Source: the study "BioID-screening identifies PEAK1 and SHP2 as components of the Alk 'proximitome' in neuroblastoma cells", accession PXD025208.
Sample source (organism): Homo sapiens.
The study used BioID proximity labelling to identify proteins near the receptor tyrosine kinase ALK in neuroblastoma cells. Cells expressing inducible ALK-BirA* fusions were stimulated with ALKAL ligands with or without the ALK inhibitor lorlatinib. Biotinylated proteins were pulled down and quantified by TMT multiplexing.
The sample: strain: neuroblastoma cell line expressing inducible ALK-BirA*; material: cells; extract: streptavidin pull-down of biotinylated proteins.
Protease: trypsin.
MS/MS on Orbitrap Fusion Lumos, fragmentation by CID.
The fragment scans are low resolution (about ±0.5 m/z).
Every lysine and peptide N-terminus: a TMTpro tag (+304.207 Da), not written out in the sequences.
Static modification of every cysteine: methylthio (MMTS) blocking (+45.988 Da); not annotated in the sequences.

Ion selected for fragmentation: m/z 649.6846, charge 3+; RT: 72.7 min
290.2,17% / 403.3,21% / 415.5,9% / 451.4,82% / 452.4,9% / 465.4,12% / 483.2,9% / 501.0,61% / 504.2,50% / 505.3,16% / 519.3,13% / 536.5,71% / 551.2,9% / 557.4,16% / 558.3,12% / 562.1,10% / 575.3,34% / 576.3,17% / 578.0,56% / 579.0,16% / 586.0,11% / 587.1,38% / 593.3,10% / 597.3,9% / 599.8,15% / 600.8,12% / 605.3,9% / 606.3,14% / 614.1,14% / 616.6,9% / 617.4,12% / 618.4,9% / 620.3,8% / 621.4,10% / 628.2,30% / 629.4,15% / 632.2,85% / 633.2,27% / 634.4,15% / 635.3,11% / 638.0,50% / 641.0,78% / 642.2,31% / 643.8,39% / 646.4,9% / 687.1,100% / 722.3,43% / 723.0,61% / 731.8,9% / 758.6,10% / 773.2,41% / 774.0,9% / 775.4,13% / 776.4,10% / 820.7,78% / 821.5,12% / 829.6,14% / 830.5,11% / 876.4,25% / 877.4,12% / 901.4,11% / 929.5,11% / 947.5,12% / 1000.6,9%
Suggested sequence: DVPVDAVATEAATIDR
Match confidence: 99%
Also possible: none
PTMs: only the fixed ones | Calculated monoisotopic mass: 1946.0281 Da | Bonds covered: 10 of 15 | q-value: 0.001 | Protein match: Probable ATP-dependent RNA helicase DDX59 (DDX59, Q5T1V6) | Protein positions: 39-54 | Taxon: Homo sapiens | Neutral mass: 1946.032 Da | Order taken from the database: D1-V2, P3-A6, D15-R16
Fragment annotation: b(11)++ at 687.1; b(8)++ at 536.5; b(9)-H2O++ at 578.0; y(4) at 504.2; b(12)++ at 722.3; b(13)++ at 773.2; p-H2O+++ at 643.8; b(9)++ at 587.1; y(5) at 575.3; y(8) at 876.4; y(3) at 403.3; y(5) 13C at 576.3; y(2) at 290.2; y(4) 13C at 505.3; b(14)++ at 829.6; y(7) at 775.4; b(2) at 519.3; y(8) 13C at 877.4; y(9) at 947.5; b(6) at 901.4; y(6) at 646.4; b(7) at 1000.6